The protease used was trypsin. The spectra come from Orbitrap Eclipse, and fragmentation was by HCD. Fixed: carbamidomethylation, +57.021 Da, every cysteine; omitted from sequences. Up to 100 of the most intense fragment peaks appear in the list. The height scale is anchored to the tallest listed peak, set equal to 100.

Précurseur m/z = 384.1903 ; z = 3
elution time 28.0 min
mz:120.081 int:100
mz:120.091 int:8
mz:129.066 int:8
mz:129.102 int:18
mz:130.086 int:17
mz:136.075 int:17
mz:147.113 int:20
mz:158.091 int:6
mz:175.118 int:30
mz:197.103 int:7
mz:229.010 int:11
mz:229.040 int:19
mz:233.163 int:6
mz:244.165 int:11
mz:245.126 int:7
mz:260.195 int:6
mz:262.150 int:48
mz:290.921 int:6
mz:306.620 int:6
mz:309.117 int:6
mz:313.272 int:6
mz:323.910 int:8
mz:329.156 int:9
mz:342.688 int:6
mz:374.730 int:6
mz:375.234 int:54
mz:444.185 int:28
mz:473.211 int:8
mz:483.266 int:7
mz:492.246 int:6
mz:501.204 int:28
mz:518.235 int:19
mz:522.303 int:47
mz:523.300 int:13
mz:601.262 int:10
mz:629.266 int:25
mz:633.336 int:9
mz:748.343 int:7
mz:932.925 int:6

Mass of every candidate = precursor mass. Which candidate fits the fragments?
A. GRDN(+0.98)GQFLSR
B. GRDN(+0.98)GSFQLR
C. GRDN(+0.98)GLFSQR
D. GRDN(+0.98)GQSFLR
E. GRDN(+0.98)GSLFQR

A, i.e. GRDN(+0.98)GQFLSR. Matched b and y ion counts: 8 for A, 4 for B, 4 for C, 6 for D and 4 for E.

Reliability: 0.99
Peak assignments: y1 +R (175.12); y2 +S (262.15); y3 +L (375.23); y4 +F (522.30); b3 +GRD (329.16); b4 +N(+0.98) (444.19); b5 +G (501.20); b6 +Q (629.27); y1-NH3 (158.09); y2-NH3 (245.13); y5-NH3 (633.34); b2-NH3 (197.10); b6-NH3^2 (306.62); a5 (473.21); imm(F) (120.08)